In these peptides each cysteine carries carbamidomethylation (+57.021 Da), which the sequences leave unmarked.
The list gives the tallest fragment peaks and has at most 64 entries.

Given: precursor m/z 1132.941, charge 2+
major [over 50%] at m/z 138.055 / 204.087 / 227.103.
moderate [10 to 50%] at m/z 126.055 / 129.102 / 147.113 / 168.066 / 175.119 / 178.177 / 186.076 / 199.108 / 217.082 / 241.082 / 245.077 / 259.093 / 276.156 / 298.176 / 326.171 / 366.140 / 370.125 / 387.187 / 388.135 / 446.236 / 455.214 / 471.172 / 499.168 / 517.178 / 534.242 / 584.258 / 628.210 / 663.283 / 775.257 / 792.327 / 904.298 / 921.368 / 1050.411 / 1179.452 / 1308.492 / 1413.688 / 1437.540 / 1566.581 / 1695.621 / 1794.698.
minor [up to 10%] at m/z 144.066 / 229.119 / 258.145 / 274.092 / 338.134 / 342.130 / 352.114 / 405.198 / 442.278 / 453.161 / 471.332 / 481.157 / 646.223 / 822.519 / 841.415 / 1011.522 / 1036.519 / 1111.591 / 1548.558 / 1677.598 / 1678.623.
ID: DEPEVEEEEEEEEEEEEK (99%)
Matched intensity: 40%; Bond coverage: 16 of 17; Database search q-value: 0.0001; Residues the ladder does not order: D1-E2
Fragment assignments: y1 (147.113), y2 (276.156), y3 (405.198), y4 (534.242), y5 (663.283), y6 (792.327), y7 (921.368), y8 (1050.411), y9 (1179.452), y10 (1308.492), y11 (1437.540), y12 (1566.581), y13 (1695.621), y14 (1794.698), b2 (245.077), b3 (342.130), b4 (471.172), y1-H2O (129.102), y2-H2O (258.145), y3-H2O (387.187), y12-H2O (1548.558), b4-H2O (453.161), a2 (217.082), int. PEV (326.171), int. EEE-H2O (370.125), int. EEE (388.135), int. EPEV (455.214), int. EEEE (517.178), int. PEVEE (584.258)

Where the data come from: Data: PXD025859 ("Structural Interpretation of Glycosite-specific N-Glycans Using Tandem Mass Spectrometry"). Experimental condition: organism: Mus musculus; material: brain; treatment: hexosaminidase. Digestion enzyme: trypsin. Fragmentation was carried out by HCD, with Orbitrap Fusion Lumos as the instrument.